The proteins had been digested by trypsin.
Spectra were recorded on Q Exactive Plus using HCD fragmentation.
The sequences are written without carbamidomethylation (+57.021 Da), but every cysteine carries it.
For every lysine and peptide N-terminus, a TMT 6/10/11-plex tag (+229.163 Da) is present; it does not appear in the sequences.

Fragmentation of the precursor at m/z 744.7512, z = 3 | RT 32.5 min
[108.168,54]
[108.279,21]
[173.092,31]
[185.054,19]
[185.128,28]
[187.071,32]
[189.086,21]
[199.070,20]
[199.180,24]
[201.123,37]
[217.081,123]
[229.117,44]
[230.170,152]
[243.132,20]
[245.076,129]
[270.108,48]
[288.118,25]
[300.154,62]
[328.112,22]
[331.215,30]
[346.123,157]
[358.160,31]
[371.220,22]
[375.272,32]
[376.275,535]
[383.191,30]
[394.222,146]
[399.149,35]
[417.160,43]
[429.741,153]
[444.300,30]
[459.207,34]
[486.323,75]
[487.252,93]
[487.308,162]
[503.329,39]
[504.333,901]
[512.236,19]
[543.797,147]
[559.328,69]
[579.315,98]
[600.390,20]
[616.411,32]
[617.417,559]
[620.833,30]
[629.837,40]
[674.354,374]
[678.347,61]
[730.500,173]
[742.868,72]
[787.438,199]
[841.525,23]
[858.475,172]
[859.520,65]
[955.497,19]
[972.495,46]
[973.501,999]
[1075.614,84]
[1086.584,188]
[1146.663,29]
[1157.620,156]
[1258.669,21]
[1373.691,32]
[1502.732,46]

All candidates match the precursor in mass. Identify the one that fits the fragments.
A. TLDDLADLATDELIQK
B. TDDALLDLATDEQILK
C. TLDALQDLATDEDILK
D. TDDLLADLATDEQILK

Option: A; peptide: TLDDLADLATDELIQK. The number of matched b and y ions is 18 for A, 12 for B, 4 for C and 14 for D.

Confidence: 99%
Matched peaks: {"y1": 376.28, "y2": 504.33, "y3": 617.42, "y4": 730.50, "y7": 1075.61, "y8": 1146.66, "b1": 331.22, "b2": 444.30, "b3": 559.33, "b4": 674.35, "b5": 787.44, "b6": 858.48, "b7": 973.50, "b8": 1086.58, "b9": 1157.62, "b10": 1258.67, "b11": 1373.69, "b12": 1502.73, "y2-H2O": 486.32, "y2-NH3": 487.31, "y3-NH3": 600.39, "y5-H2O": 841.53, "b7-H2O": 955.50, "AT internal": 173.09, "LA internal": 185.13, "AD internal": 187.07, "TD-CO internal": 189.09, "TD-H2O internal": 199.07, "LD-CO internal": 201.12, "TD internal": 217.08, "LD internal": 229.12, "EL internal": 243.13, "DE internal": 245.08, "ATD-H2O internal": 270.11, "ATD internal": 288.12, "DLA internal": 300.15, "TDE-H2O internal": 328.11, "TDE internal": 346.12, "DEL internal": 358.16, "ATDE internal": 417.16, "TDEL internal": 459.21, "tag ion": 230.17}